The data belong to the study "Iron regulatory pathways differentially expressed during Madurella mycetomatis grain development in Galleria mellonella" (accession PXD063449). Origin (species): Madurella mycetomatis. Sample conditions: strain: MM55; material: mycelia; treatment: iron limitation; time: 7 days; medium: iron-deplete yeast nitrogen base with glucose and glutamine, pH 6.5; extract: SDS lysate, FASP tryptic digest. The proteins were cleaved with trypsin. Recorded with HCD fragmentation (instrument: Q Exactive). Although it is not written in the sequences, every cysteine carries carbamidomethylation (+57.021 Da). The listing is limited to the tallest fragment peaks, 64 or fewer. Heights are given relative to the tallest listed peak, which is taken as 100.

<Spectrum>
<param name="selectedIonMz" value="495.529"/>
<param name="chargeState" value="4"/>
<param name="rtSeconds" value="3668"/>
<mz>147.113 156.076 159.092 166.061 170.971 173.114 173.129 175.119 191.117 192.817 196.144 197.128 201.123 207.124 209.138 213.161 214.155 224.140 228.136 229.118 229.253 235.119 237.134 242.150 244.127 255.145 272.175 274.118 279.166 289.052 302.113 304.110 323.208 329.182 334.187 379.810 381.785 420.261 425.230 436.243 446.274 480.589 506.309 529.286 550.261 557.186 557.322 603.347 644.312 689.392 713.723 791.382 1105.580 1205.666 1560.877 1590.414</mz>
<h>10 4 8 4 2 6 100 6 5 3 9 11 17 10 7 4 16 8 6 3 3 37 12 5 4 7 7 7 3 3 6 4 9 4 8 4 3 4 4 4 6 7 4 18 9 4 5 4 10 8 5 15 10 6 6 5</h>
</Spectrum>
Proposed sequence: TVQIVPHVTDSIKDWLK [highly likely, 90%]
PTMs: none
Chemical formula: C91H147N23O26
Share of listed intensity explained: 36%
Backbone bonds with an ion: 6 of 16
Protein match: CTP synthase (MMYC01_210258, A0A175VNK9)
Position in protein: 110-126
Organism: Madurella mycetomatis
Neutral mass: 1978.087 Da
Residues the ladder does not order: T1-V2, I4-V8, T9-I12, K13-D14, W15-L16
Peak annotations: y1 147.113, immonium W 159.092, a2 173.129, b2 201.123, b3 329.182, internal VPH 334.187, y3 446.274, internal PHVTD 550.261, y5 689.392, y9 1105.580